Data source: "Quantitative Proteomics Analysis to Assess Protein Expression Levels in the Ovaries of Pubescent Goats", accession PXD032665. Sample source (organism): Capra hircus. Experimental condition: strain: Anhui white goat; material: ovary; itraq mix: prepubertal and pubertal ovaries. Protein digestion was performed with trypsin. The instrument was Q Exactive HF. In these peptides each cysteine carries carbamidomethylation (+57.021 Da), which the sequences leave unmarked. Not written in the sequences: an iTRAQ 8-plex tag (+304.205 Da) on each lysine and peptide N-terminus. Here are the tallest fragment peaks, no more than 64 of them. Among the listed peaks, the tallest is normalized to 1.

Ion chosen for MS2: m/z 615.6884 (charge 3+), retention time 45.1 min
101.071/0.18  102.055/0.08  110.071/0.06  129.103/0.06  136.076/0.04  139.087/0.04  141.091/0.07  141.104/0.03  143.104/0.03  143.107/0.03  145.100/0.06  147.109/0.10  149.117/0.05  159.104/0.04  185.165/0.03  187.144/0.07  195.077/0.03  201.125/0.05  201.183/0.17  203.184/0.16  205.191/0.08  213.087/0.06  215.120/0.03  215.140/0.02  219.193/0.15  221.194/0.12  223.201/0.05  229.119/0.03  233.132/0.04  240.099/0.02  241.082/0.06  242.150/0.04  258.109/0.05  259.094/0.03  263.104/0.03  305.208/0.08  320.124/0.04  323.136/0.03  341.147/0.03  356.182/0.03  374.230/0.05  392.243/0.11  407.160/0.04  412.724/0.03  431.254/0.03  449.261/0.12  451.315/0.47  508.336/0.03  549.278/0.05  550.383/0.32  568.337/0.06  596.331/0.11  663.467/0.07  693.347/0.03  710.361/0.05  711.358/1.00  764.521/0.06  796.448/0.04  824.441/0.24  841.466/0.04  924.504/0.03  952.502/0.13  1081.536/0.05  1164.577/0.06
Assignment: SGFDLQETLVK
How sure: firm
Molecular formula: C69[13C]14H137N19[15N]2O25; Theoretical neutral mass: 1844.0505 Da; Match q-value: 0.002; Observed mass: 1844.043 Da; Cleavage: one end was not made by the enzyme
Annotated peaks: 711.36 is b(4), 451.32 is y(1), 550.38 is y(2), 824.44 is b(5), 101.07 is imm Q, 952.50 is b(6), 449.26 is b(2), 596.33 is b(3), 392.24 is b(1), 102.06 is imm E, 305.21 is intact tag, 663.47 is y(3), 187.14 is internal TL-28, 1164.58 is b(8)-18, 568.34 is a(3), 764.52 is y(4), 258.11 is internal QE, 1081.54 is b(7), 796.45 is a(5), 242.15 is internal LQ, 320.12 is internal GFD, 693.35 is b(4)-18, 229.12 is internal DL, 263.10 is internal FD, 431.25 is b(2)-18, 924.50 is a(6), 240.10 is internal QE-18, 215.14 is internal TL